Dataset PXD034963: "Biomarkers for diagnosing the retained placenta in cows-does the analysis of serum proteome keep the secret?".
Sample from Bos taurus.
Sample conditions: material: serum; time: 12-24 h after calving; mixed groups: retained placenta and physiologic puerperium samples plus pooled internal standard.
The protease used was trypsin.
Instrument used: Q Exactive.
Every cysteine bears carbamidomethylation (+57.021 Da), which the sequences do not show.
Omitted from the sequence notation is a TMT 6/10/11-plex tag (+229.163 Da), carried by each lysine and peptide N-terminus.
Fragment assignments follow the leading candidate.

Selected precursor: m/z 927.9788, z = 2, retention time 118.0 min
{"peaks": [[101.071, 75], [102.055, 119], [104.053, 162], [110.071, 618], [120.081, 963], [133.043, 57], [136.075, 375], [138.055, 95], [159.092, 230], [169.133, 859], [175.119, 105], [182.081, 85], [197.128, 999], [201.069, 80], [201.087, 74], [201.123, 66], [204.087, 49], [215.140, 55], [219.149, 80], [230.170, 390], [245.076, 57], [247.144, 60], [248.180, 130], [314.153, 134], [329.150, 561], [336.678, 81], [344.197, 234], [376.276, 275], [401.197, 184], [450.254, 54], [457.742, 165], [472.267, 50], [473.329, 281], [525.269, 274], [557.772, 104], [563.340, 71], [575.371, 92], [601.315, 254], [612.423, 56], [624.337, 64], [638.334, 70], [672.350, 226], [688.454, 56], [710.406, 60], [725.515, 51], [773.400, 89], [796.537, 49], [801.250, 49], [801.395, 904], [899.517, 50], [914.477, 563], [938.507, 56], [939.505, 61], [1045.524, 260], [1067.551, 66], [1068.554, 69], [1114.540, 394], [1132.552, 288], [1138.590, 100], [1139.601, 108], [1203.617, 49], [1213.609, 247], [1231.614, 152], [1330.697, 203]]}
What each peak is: 182.081 y1 +Y, 329.150 y2 +F, 525.269 y4 +PV, 624.337 y5 +V, 472.267 b3 +GNA, 601.315 b4 +E, 672.350 b5 +A, 801.395 b6 +E, 914.477 b7 +L, 1045.524 b8 +M, 1132.552 b9 +S, 1231.614 b10 +V, 1330.697 b11 +V, 1114.540 b9-H2O, 1213.609 b10-H2O, 773.400 a6, 1203.617 a10, 169.133 internal VP-CO, 197.128 internal VP, 201.087 internal AE, 219.149 internal VF-CO, 247.144 internal VF, 344.197 internal PVF, 102.055 imm E, 104.053 imm M, 120.081 imm F, 136.075 imm Y, 230.170 whole tag
First choice: GNAEAELMSVVPVFY
Estimated confidence: near certain
PTMs: only the fixed ones
Share of listed intensity explained: 69%
Bonds covered: 11 of 14
Protein: Complement component 5 (C5, A0A0F6QMJ3)
Organism: Bos taurus
Measured neutral mass: 1853.943 Da
Termini: one end was not made by the enzyme
Residues whose order the peaks leave open: G1-A3, P12-V13